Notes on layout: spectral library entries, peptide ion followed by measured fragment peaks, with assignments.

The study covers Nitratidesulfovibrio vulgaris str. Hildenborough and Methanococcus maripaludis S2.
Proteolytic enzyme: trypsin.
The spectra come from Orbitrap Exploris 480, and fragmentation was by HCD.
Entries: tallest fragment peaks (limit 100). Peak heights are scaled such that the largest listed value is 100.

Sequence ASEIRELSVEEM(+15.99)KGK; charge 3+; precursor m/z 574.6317
102.06/20% immonium E; 110.07/6%
113.07/7%; 129.10/87% y1-H2O
130.09/15% y1-NH3; 131.08/25% a2
136.08/14%; 147.11/33% y1
157.13/21%; 159.08/18% b2
159.11/6%; 171.15/11%
175.12/19%; 185.13/49%
187.15/12%; 199.15/10%
201.12/7%; 204.14/13% y2
215.14/8%; 234.15/6%
235.12/6%; 242.19/11%
243.19/12%; 244.14/6%
260.20/77%; 270.11/8% b3-H2O
276.14/7%; 314.17/93%
315.17/100%; 328.18/7%
329.20/7%; 332.23/10% y3
359.24/25%; 360.18/13% y6-H2O++
360.25/42%; 360.67/6% y6-NH3++
369.18/10% y6++; 371.23/15%
372.23/35%; 374.21/13%
386.22/25%; 389.24/24%
390.24/39%; 400.27/11%
418.72/11% y7++; 427.25/11%
428.26/34%; 462.23/9% y8++
479.27/15% y4; 522.23/6%
539.32/7%; 544.31/10% y5-CH4SO
550.96/13%; 551.29/21%
553.30/6%; 556.32/14%
556.79/6%; 557.31/23% b5
565.31/12%; 565.81/14%
568.63/10% p-H2O+++; 590.31/8% y5-H2O
608.31/24% y5; 661.35/6% y11++
673.36/22% y6-CH4SO; 685.89/9% y12-CH4SO++
686.35/24% b6; 709.38/8% y12-NH3++
717.89/20% y12++; 719.36/10%
722.35/9%; 728.41/6%
734.38/8%; 737.35/53% y6
750.40/24%; 772.43/8% y7-CH4SO
773.42/15% y13-H2O++; 773.91/11% y13-NH3++
782.41/47% y13++; 784.93/6%
785.42/7%; 793.92/30% y14-CH4SO++
799.44/17% b7; 815.43/9%
816.93/15% y14-H2O++; 819.43/6%
825.92/45% y14++; 833.44/13%
835.44/8%; 836.43/12% y7
859.46/12% y8-CH4SO; 868.46/25% b8-H2O
869.47/9%; 870.46/7%
886.47/48% b8; 923.46/20% y8
933.34/10%; 957.54/6% a9
964.50/6%; 985.55/18% b9
How sure: 99%

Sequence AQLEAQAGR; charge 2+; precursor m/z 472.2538
101.07/1% immonium Q; 102.06/2% immonium E
110.07/1%; 112.09/1% immonium R-NH3
129.10/7%; 147.11/3%
155.08/3%; 158.09/2% y1-NH3
159.08/1%; 166.05/5%
172.11/3% a2; 175.12/8% y1
183.08/23% b2-NH3; 185.17/1%
197.13/2%; 200.09/1%
200.10/53% b2; 201.09/1% EA internal
201.13/2%; 215.14/3% LE-CO internal
225.13/2% LE-H2O internal; 226.16/3%
229.12/2%; 232.14/3% y2
242.15/1% QL internal; 243.13/4% LE internal
244.17/44%; 255.15/5%
268.17/1%; 272.17/1%
286.15/1% y3-NH3; 296.16/1% b3-NH3
303.18/7% y3; 311.14/1% EAQ-H2O internal
313.19/6% b3; 329.15/1% EAQ internal
343.21/4%; 354.17/2%
355.20/2%; 373.21/1%
379.20/1%; 407.20/1%
414.21/2% y4-NH3; 425.20/2% b4-NH3
427.73/8% y8-H2O++; 431.24/10% y4
436.25/1%; 442.23/2% b4
454.24/5%; 454.74/4%
455.23/5%; 463.74/1% p-NH3++
485.25/1% y5-NH3; 502.27/40% y5
513.28/1%; 613.31/5% y6-H2O
614.29/2% y6-NH3; 619.27/3%
631.32/52% y6; 708.39/1%
726.40/1% y7-H2O; 727.38/2% y7-NH3
744.40/100% y7; 759.43/1%
855.44/12% y8-NH3
How sure: 99%

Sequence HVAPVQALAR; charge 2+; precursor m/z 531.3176
102.06/1%; 102.73/1%
110.07/29% immonium H; 110.08/1%
112.09/4% immonium R-NH3; 113.07/1%
129.10/10%; 129.11/1% immonium R
132.83/2%; 136.07/2%
138.06/2%; 143.12/2% VA-CO internal
147.11/2%; 157.11/2% y1-H2O
158.09/6% y1-NH3; 159.08/1%
164.12/4%; 171.11/3% VA internal
172.11/2%; 175.12/49% y1
175.14/2%; 176.12/1% y1 isotope
187.07/4%; 192.11/1%
209.14/49% a2; 209.16/1%
215.11/5%; 229.13/1% y2-NH3
232.14/2%; 237.14/38% b2
244.16/2%; 246.15/1% y2
255.15/2%; 257.16/10%
258.11/18%; 272.18/20%
274.19/2%; 290.16/20% b3-H2O
300.17/10%; 303.21/3%
308.17/9% b3; 311.17/1%
312.16/1%; 325.19/1% PVQ internal
328.20/14%; 329.18/7%
345.23/41%; 357.18/9%
359.24/1% y3; 377.73/3% y7++
378.23/1%; 385.23/2%
402.24/2%; 403.24/4%
413.25/1% y8++; 430.28/2% y4
474.27/1%; 488.28/2%
489.27/2%; 496.26/18%
497.25/8%; 513.30/9%
514.27/31%; 519.29/2%
522.30/1%; 522.78/1%
525.61/5%; 525.94/4%
526.27/1%; 552.78/1%
558.34/2% y5; 603.30/1%
617.30/6%; 632.37/2%
657.40/2% y6; 673.84/2%
703.39/1% b7; 709.36/2%
718.37/3%; 719.39/1%
754.46/43% y7; 761.42/3%
766.89/3%; 807.49/1%
808.47/3% y8-NH3; 818.44/2%
819.44/3%; 825.50/100% y8
837.42/2%; 924.57/25% y9
934.56/1%
How sure: 99%

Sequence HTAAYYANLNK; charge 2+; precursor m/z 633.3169
110.07/100% immonium H; 129.10/30% y1-H2O
130.09/7% y1-NH3; 136.08/8% immonium Y
138.07/3%; 147.11/13% y1
156.08/3%; 166.10/9%
173.09/2% TA internal; 186.09/3% AN internal
193.11/3%; 194.09/4%
195.09/12%; 200.14/2% NL-CO internal
209.09/4%; 211.12/10% a2
221.10/4% b2-H2O; 226.12/9%
228.14/4% NL internal; 239.11/50% b2
243.15/2% y2-H2O; 244.13/10% y2-NH3
248.12/6%; 261.16/25% y2
266.13/4%; 274.13/2%
292.14/2% b3-H2O; 306.15/2% AAY internal
310.15/6% b3; 339.20/2%
349.15/3% YAN internal; 357.22/3% y3-NH3
363.18/3% b4-H2O; 374.24/9% y3
381.19/9% b4; 389.68/3% b7++
398.17/2% AYY internal; 407.20/2% TAAY internal
417.18/2%; 454.23/2%
469.21/2% AAYY internal; 471.26/3% y4-NH3
488.29/12% y4; 516.26/5% a5
526.24/6% b5-H2O; 540.24/2%
542.30/2% y5-NH3; 544.25/15% b5
552.25/2%; 559.33/11% y5
562.30/2%; 593.80/2%
602.30/2%; 605.34/8%
607.29/2%; 615.32/5%
615.80/8%; 623.84/4%
624.32/60% p-H2O++; 625.30/3%
637.26/2%; 654.29/2%
679.32/4% a6; 689.31/8% b6-H2O
696.34/2%; 705.36/2% y6-NH3
707.32/14% b6; 719.85/3%
722.39/12% y6; 750.35/4% a7
755.34/2%; 760.34/9% b7-H2O
767.37/3%; 770.38/2%
778.36/15% b7; 820.90/2%
847.38/2%; 864.40/3% a8
868.43/4% y7-NH3; 874.39/15% b8-H2O
885.45/11% y7; 892.40/23% b8
956.49/14% y8; 959.48/3%
960.47/2%; 977.48/3% a9
987.47/9% b9-H2O; 1005.48/9% b9
1009.54/2%; 1010.50/4% y9-NH3
1027.53/38% y9; 1101.52/3% b10-H2O
1102.50/5% b10-NH3; 1103.49/2%
1110.57/3% y10-H2O; 1111.55/3% y10-NH3
1119.52/4% b10; 1120.52/5% b10 isotope
1128.57/28% y10; 1138.56/8%
How sure: 90%

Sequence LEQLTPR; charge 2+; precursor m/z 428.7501
101.07/21% immonium Q; 102.06/9% immonium E
110.07/18%; 120.08/6%
129.10/28%; 130.07/6%
130.09/5%; 136.08/21%
141.10/42%; 143.12/4%
147.11/10%; 157.13/4%
158.10/5%; 159.08/5%
159.09/20%; 169.10/50%
170.06/14%; 171.15/5%
173.13/8%; 175.12/30% y1
185.17/51%; 185.19/4%
187.15/5%; 197.13/7%
199.14/3%; 199.18/4%
201.12/9%; 213.16/33%
215.14/54% a2; 218.15/4%
230.13/9%; 241.10/5%
243.13/30% b2; 244.17/4%
249.10/4%; 253.10/4%
255.15/7% y2-NH3; 256.13/4%
257.14/7%; 258.12/6%
267.11/5%; 268.17/7%
272.17/30% y2; 275.17/8%
285.14/5%; 291.67/4%
298.68/19% y5-H2O++; 326.17/4%
326.64/5%; 329.19/7%
341.02/4%; 341.22/4%
346.21/9%; 359.03/8%
366.18/6%; 371.20/10% b3
373.22/25% y3; 374.22/9%
375.17/8%; 400.22/3%
410.24/5%; 417.72/8%
420.72/7%; 431.71/4%
447.26/27%; 455.27/4%
460.29/21%; 467.23/4%
472.29/49%; 474.33/7%
479.27/4%; 485.28/7%
486.30/41% y4; 499.29/4%
542.31/18%; 546.33/26%
561.30/5%; 570.33/6%
571.32/16%; 572.34/9%
578.30/4%; 579.30/5%
583.32/5%; 587.42/5%
588.42/7%; 589.33/46%
596.35/9%; 597.34/19% y5-NH3
600.35/24%; 614.36/100% y5
645.39/94%; 655.39/16%
670.40/4%; 671.39/38%
688.40/89%; 725.39/9% y6-H2O
726.38/9% y6-NH3; 743.41/40% y6
744.46/23%; 759.44/82%
How sure: 99%